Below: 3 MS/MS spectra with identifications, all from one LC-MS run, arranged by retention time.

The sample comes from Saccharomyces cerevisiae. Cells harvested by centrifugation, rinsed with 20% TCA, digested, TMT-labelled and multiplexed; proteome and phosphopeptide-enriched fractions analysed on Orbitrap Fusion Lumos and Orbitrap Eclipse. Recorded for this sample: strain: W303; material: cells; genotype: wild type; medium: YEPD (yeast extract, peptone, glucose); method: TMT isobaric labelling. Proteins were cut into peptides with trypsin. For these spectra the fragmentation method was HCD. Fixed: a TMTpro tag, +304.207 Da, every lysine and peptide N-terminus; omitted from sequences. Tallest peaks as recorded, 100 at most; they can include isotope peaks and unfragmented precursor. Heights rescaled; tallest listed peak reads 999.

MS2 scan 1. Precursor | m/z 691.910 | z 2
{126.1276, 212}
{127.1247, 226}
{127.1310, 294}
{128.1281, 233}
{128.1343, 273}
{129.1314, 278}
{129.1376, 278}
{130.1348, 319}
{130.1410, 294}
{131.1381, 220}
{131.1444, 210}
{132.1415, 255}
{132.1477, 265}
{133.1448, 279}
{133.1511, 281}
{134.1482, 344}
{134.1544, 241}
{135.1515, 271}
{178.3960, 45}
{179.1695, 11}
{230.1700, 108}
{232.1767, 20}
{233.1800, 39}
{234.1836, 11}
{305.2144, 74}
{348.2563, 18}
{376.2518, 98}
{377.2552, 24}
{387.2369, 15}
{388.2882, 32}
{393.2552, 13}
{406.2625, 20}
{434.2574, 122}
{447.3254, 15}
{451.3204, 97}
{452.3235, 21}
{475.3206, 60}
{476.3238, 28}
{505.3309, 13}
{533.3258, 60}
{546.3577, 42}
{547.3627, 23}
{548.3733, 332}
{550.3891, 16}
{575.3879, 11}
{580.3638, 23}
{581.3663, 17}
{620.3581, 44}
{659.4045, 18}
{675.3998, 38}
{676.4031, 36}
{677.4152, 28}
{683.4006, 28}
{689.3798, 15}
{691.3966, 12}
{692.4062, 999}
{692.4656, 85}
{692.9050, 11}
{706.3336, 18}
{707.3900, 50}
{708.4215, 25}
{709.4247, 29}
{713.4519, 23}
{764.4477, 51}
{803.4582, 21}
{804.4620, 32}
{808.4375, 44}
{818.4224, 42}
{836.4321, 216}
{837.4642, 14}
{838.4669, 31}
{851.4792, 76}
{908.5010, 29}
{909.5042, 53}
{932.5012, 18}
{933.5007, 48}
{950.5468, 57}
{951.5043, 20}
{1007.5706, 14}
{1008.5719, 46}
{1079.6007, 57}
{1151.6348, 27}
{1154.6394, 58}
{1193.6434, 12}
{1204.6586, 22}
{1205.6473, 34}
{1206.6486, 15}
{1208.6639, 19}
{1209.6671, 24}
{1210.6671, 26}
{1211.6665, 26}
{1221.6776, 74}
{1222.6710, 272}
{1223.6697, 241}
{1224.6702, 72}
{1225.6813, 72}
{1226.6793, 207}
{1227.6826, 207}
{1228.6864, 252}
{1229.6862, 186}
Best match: AVAEQEK (confidence 0.90)
Matched peaks: y1 = 451.3204, y2 = 580.3638, y3 = 708.4215, y4 = 837.4642, y5 = 908.5010, y6 = 1007.5706, b1 = 376.2518, b2 = 475.3206, b3 = 546.3577, b4 = 675.3998, b5 = 803.4582, b6 = 932.5012, a1 = 348.2563, a2 = 447.3254, p-NH3(2+) = 683.4006, intact tag = 305.2144, reporter ion = 126.1276, reporter ion = 127.1247, reporter ion = 127.1310, reporter ion = 128.1281, reporter ion = 128.1343, reporter ion = 129.1314, reporter ion = 129.1376, reporter ion = 130.1348, reporter ion = 130.1410, reporter ion = 131.1381, reporter ion = 131.1444, reporter ion = 132.1415, reporter ion = 132.1477, reporter ion = 133.1448, reporter ion = 133.1511, reporter ion = 134.1482, reporter ion = 134.1544, reporter ion = 135.1515, b1 13C = 377.2552, y1 13C = 452.3235, b2 13C = 476.3238, b3 13C = 547.3627, y2 13C = 581.3663
Apparently also in the isolation window: EVSSEPK, 2+, precursor 692.40. Ions: b2 = 533.3258, y2 = 548.3733, b3 = 620.3581, y3 = 677.4152, b4 = 707.3900, y4 = 764.4477, b5 = 836.4321, y5 = 851.4792, y6 = 950.5468

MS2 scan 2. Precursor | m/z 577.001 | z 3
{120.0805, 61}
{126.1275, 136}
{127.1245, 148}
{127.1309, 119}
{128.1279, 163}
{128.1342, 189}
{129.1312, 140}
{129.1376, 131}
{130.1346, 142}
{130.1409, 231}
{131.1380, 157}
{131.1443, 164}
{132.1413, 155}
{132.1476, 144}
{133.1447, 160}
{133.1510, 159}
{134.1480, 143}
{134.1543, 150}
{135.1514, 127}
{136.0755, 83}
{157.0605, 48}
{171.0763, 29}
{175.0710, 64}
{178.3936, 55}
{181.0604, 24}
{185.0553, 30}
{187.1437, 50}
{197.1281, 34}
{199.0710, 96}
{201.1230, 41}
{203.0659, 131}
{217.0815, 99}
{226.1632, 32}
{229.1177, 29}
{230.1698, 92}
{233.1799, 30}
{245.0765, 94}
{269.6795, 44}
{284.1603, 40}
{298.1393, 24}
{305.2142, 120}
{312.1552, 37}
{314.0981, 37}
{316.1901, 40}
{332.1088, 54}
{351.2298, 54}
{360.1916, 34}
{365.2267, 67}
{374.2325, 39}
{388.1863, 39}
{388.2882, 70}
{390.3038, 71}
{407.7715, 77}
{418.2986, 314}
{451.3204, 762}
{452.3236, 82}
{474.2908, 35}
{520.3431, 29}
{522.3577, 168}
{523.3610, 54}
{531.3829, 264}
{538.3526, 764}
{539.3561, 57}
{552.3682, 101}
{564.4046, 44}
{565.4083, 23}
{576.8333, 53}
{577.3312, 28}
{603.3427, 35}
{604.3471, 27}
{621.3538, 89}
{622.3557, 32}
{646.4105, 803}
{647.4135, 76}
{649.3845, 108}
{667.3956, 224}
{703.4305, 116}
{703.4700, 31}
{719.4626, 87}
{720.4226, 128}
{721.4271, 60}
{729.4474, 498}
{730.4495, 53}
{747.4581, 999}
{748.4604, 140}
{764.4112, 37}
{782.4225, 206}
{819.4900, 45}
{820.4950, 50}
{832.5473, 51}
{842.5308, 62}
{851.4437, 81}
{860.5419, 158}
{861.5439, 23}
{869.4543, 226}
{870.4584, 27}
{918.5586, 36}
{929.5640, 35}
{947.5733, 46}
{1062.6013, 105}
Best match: LLDTLSDESK (confidence 0.99)
Matched peaks: y1 = 451.3204, y1(2+) = 226.1632, y2 = 538.3526, y2(2+) = 269.6795, y3 = 667.3956, y4 = 782.4225, y5 = 869.4543, b1 = 418.2986, b2 = 531.3829, b3 = 646.4105, b4 = 747.4581, b5 = 860.5419, b6 = 947.5733, b7 = 1062.6013, y2-H2O = 520.3431, y3-H2O = 649.3845, y4-H2O = 764.4112, y5-H2O = 851.4437, b4-H2O = 729.4474, b5-H2O = 842.5308, b6-H2O = 929.5640, a1 = 390.3038, a4 = 719.4626, a5 = 832.5473, int. SD-CO = 175.0710, int. SD-H2O = 185.0553, int. DT-H2O = 199.0710, int. LS = 201.1230, int. SD = 203.0659, int. DT = 217.0815, int. LD = 229.1177, int. DE = 245.0765, int. SDE-H2O = 314.0981, int. SDE = 332.1088, intact tag = 305.2142, reporter ion = 126.1275, reporter ion = 127.1245, reporter ion = 127.1309, reporter ion = 128.1279, reporter ion = 128.1342, reporter ion = 129.1312, reporter ion = 129.1376, reporter ion = 130.1346, reporter ion = 130.1409, reporter ion = 131.1380, reporter ion = 131.1443, reporter ion = 132.1413, reporter ion = 132.1476, reporter ion = 133.1447, reporter ion = 133.1510, reporter ion = 134.1480, reporter ion = 134.1543, reporter ion = 135.1514, y1 13C = 452.3236, y2 13C = 539.3561, b3 13C = 647.4135, b4-H2O 13C = 730.4495, b4 13C = 748.4604, b5 13C = 861.5439, y5 13C = 870.4584

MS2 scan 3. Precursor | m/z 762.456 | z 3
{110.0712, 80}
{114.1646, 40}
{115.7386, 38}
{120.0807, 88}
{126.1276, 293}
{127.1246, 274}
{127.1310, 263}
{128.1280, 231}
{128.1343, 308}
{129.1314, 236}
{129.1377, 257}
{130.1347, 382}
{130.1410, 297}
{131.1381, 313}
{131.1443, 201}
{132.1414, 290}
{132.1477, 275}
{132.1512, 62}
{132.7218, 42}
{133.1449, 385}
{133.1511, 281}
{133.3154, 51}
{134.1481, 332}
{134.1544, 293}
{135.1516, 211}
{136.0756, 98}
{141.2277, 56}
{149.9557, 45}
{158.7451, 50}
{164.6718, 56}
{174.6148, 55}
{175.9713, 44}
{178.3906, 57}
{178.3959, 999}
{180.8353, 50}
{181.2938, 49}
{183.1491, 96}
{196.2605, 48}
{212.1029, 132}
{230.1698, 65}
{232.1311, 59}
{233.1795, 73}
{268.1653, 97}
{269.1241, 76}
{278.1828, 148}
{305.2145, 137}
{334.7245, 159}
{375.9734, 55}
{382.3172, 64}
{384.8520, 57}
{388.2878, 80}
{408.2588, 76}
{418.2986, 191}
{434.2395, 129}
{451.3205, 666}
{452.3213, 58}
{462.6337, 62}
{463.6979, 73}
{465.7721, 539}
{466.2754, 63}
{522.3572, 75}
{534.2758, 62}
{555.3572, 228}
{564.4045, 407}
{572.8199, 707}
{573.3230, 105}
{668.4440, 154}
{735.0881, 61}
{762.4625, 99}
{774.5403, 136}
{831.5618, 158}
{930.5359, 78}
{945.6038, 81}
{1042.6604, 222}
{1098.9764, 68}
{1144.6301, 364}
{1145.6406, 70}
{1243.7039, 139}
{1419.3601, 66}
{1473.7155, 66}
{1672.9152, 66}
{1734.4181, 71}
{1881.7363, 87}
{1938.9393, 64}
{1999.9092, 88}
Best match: LHLFDVDVPNGPILK (confidence 0.99)
Matched peaks: y1 = 451.3205, y2 = 564.4045, y4 = 774.5403, y5 = 831.5618, y6 = 945.6038, y7 = 1042.6604, b1 = 418.2986, b2 = 555.3572, b2(2+) = 278.1828, b3 = 668.4440, b3(2+) = 334.7245, b4(2+) = 408.2588, b5 = 930.5359, b5(2+) = 465.7721, b7 = 1144.6301, b7(2+) = 572.8199, b8 = 1243.7039, int. PN = 212.1029, int. GPI = 268.1653, int. PNG = 269.1241, imm(H) = 110.0712, imm(F) = 120.0807, intact tag = 305.2145, reporter ion = 126.1276, reporter ion = 127.1246, reporter ion = 127.1310, reporter ion = 128.1280, reporter ion = 128.1343, reporter ion = 129.1314, reporter ion = 129.1377, reporter ion = 130.1347, reporter ion = 130.1410, reporter ion = 131.1381, reporter ion = 131.1443, reporter ion = 132.1414, reporter ion = 132.1477, reporter ion = 132.1512, reporter ion = 133.1449, reporter ion = 133.1511, reporter ion = 134.1481, reporter ion = 134.1544, reporter ion = 135.1516, y1 13C = 452.3213, b5(2+) 13C = 466.2754, b7(2+) 13C = 573.3230, b7 13C = 1145.6406